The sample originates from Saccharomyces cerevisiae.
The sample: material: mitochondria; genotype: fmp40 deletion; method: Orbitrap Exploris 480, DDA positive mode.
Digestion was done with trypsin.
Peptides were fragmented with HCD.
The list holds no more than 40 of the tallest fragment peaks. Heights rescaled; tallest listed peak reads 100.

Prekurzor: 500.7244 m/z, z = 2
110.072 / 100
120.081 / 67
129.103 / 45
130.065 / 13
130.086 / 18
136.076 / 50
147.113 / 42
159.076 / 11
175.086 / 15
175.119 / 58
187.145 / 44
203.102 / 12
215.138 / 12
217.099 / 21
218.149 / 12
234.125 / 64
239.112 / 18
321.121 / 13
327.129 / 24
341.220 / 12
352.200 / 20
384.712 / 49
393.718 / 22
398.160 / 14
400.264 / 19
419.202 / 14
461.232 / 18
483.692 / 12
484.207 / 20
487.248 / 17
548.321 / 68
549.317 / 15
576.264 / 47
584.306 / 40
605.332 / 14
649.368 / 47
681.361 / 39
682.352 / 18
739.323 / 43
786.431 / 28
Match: NFYDENAK 99%
Chemical formula: C44H61N11O16
Explained intensity: 33%
Cleavages seen: 5 of 7
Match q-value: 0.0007
Protein match: Large ribosomal subunit protein uL16m (MRPL16, P38064)
Taxon: Saccharomyces cerevisiae
Observed mass: 999.434 Da
Order not shown by the fragments: N1-F2, E5-N6
Ion assignments: 147.113 (y1 +K); 218.149 (y2 +A); 461.232 (y4 +EN); 576.264 (y5 +D); 739.323 (y6 +Y); 129.103 (y1-H2O); 130.086 (y1-NH3); 234.125 (a2); 120.081 (Imm-F); 136.076 (Imm-Y)